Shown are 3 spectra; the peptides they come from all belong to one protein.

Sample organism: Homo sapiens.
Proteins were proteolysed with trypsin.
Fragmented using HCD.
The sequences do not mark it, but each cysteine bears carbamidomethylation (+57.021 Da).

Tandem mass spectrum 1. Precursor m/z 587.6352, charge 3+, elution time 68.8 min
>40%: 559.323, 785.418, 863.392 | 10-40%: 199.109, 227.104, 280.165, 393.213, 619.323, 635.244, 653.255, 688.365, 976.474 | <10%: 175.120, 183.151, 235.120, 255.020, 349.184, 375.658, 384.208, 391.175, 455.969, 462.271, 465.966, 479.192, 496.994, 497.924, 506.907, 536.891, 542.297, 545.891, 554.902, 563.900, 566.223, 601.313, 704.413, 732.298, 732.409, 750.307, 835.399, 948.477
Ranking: {"[Acetyl]-SDPHSSPLLPEPLSSR": 0.99}
Assigned peaks:
175.12,y1
199.11,int PE-CO
227.10,int PE
235.12,int PH
280.17,y5 2+
349.18,y3
375.66,b7 2+
384.21,y7-H2O 2+
393.21,y7 2+
462.27,y4
479.19,b4
542.30,y5-NH3
559.32,y5
566.22,b5
619.32,int PHSSPL
635.24,b6-H2O
653.26,b6
688.37,y6
732.30,b7-H2O
750.31,b7
785.42,y7
835.40,a8
863.39,b8
948.48,a9
976.47,b9

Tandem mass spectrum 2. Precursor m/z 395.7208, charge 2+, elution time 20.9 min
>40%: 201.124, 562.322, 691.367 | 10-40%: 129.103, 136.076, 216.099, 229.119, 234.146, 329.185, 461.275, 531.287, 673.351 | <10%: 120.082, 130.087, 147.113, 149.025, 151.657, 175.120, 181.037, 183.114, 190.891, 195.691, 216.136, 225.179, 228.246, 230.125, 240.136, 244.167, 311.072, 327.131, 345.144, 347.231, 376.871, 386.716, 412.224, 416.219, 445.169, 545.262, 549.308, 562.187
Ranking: {"VETNISK": 0.99}
Assigned peaks:
129.10,y1-H2O
130.09,y1-NH3
147.11,y1
201.12,a2
216.10,int TN
216.14,y2-H2O
229.12,b2
234.15,y2
327.13,int ETN-H2O
329.19,int TNI
345.14,int ETN
347.23,y3
386.72,p-H2O 2+
416.22,int TNIS
461.28,y4
562.32,y5
673.35,y6-H2O
691.37,y6

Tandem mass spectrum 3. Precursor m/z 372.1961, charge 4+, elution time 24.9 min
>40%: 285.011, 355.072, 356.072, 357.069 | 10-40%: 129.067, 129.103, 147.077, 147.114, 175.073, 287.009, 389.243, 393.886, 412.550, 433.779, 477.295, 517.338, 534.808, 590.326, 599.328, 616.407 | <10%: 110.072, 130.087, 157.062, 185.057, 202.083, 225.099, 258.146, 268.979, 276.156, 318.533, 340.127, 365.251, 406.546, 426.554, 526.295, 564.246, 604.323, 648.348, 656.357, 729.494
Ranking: {"SSNEDSHIVKIEK": 0.99}
Assigned peaks:
110.07,imm. H
129.10,y1-H2O
130.09,y1-NH3
147.08,a2
147.11,y1
157.06,b2-H2O
175.07,b2
258.15,y2-H2O
276.16,y2
318.53,y8 3+
340.13,int DSH
365.25,y6 2+
389.24,y3
433.78,y7 2+
477.30,y8 2+
517.34,y4
526.30,y9-NH3 2+
534.81,y9 2+
590.33,y10-H2O 2+
599.33,y10 2+
616.41,y5
656.36,y11 2+
729.49,y6

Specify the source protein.
Urea transporter 2 (SLC14A2, Q15849).

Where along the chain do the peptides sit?
SDPHSSPLLPEPLSSR (2-17), SSNEDSHIVKIEK (54-66), VETNISK (532-538).

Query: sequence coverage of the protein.
Sequence coverage is 4% (36 of 920 residues).